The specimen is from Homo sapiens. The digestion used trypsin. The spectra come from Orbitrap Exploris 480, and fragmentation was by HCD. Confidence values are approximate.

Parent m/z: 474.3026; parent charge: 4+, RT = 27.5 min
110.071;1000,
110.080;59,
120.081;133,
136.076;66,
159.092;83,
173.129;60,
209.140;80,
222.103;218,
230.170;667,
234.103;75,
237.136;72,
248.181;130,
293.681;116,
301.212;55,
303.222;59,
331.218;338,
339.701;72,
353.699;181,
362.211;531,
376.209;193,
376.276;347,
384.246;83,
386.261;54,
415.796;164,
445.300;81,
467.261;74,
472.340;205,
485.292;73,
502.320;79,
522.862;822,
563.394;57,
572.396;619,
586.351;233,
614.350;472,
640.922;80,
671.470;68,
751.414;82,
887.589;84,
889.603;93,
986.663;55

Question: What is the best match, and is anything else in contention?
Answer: [TMT6plex]-TPWHVTIK[TMT6plex]PK[TMT6plex]
Assignment confidence: very strong, 99%

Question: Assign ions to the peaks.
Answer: y1 376.276, y3++ 415.796, y4++ 472.340, y5++ 522.862, y6++ 572.396, y7++ 640.922, b1 331.218, b3 614.350, b4 751.414, b4++ 376.209, y6-H2O++ 563.394, b6-H2O++ 467.261, a1 303.222, a3 586.351, HV-CO internal 209.140, HV internal 237.136, VTIK[TMT6plex] internal 671.470, imm. H 110.071, imm. W 159.092, cleaved tag 230.170